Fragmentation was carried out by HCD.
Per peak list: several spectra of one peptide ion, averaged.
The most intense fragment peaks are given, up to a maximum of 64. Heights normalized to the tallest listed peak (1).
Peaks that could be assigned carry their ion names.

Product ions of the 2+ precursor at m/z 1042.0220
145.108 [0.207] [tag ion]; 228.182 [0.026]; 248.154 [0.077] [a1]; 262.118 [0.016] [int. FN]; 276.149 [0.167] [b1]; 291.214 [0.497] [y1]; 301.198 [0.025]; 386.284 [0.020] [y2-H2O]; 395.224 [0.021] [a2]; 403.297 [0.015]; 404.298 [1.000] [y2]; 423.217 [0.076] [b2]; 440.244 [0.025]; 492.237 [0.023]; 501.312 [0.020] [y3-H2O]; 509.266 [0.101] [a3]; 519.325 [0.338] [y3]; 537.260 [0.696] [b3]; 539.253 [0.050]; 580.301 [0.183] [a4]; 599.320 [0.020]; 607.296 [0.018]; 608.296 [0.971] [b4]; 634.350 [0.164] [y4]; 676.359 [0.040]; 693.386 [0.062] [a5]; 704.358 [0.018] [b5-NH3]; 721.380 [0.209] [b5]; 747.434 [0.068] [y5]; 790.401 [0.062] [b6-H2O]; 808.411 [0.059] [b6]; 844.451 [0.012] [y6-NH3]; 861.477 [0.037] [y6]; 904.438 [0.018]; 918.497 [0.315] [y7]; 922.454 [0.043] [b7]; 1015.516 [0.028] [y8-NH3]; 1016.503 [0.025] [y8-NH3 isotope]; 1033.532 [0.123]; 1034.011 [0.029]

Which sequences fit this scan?
[iTRAQ4plex]-MFNALSNENGNLDDLK[iTRAQ4plex]
Probability: 0.99

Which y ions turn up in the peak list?
y1, y2, y3, y4, y5, y6 and y7.

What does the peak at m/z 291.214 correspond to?
The ion at m/z 291.214 is y1, corresponding to the last residue (K), charge 1+.

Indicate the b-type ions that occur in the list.
b1, b2, b3, b4, b5, b6 and b7.